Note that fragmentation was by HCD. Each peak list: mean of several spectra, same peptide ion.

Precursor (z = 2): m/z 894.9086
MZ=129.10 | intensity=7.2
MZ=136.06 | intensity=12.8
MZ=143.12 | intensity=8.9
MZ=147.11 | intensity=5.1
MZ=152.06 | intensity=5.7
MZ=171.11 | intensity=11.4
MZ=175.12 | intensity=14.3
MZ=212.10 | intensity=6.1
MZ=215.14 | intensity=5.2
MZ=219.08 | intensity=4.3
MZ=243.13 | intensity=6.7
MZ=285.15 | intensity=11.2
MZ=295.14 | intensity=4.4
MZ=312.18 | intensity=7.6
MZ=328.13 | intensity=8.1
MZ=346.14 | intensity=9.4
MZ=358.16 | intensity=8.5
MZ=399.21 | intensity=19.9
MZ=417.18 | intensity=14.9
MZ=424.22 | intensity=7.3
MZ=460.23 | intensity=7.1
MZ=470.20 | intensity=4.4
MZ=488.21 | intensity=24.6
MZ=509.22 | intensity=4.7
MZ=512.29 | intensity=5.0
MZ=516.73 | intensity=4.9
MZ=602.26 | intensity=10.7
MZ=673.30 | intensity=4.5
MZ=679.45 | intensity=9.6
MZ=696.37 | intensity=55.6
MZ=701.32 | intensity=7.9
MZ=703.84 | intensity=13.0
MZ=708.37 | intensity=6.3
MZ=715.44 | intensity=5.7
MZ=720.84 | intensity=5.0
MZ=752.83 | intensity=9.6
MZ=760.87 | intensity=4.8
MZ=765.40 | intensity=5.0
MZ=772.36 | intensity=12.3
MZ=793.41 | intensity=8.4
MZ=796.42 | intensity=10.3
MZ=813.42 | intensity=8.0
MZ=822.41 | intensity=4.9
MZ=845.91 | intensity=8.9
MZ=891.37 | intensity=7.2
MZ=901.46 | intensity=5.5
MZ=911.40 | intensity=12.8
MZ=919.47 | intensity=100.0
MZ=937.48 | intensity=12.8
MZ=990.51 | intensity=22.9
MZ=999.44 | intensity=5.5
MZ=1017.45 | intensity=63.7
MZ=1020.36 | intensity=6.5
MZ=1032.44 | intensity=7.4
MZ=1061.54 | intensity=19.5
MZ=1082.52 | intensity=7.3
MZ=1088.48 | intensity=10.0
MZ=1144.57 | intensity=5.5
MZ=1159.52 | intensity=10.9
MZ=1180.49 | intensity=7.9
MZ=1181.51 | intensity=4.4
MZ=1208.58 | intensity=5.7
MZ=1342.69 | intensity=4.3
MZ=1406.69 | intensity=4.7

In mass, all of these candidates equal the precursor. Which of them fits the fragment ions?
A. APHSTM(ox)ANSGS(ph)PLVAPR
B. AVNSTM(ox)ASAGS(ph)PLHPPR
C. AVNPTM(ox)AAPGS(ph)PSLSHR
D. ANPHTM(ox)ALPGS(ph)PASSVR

Result: C, AVNPTM(ox)AAPGS(ph)PSLSHR.

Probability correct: 99%
Ions assigned:
a2	143.12
b2	171.11
y1	175.12
internal-NP	212.10
internal-M(ox)A	219.08
b3	285.15
y2	312.18
internal-PTM(ox)-H2O	328.13
internal-PTM(ox)	346.14
y3	399.21
internal-PTM(ox)A	417.18
internal-PTM(ox)AA	488.21
y9^2	509.22
y4	512.29
y6	696.37
b7	701.32
y14-H3PO4^2	703.84
b8-CH4SO	708.37
y14-CH4SO^2	720.84
y14^2	752.83
y15-H3PO4^2	760.87
y7-H3PO4	765.40
b8	772.36
y8-H3PO4	822.41
precursor-H3PO4^2	845.91
y9-H3PO4	919.47
y10-H3PO4	990.51
y9-H2O	999.44
y9	1017.45
y11-H3PO4	1061.54
y10	1088.48
y11	1159.52
y12-H3PO4	1208.58
y14-H3PO4	1406.69